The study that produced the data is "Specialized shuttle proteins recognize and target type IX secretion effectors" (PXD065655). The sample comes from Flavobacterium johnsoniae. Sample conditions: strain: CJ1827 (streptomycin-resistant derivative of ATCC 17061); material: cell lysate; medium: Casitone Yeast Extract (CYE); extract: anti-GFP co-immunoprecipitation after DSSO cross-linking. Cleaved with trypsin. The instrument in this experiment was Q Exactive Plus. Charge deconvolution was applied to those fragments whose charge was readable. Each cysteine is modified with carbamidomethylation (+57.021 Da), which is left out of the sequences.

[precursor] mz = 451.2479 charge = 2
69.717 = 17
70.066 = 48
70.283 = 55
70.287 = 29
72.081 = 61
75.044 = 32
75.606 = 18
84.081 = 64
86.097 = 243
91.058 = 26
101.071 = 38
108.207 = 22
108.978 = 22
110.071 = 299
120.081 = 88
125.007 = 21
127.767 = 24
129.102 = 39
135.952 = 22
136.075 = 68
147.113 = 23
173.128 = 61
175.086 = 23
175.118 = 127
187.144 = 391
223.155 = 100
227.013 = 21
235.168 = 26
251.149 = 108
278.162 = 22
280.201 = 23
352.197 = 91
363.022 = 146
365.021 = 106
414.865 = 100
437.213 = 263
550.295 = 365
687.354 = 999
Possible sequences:
- TIHIFDR, high
Elemental formula: C41H64N12O11 | Precursor mass error: -0.6 ppm | Share of listed intensity explained: 73% | Cleavages seen: 4 of 6 | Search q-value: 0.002 | Measured neutral mass: 900.481 Da | Cleavage: one end was not made by the enzyme | Residues whose order the peaks leave open: T1-I2, F5-D6
Ion assignments: 86.097: imm(L/I); 110.071: imm(H); 120.081: imm(F); 175.118: y1; 187.144: a2; 223.155: internal IH-CO; 251.149: internal IH; 352.197: b3; 437.213: y3; 550.295: y4; 687.354: y5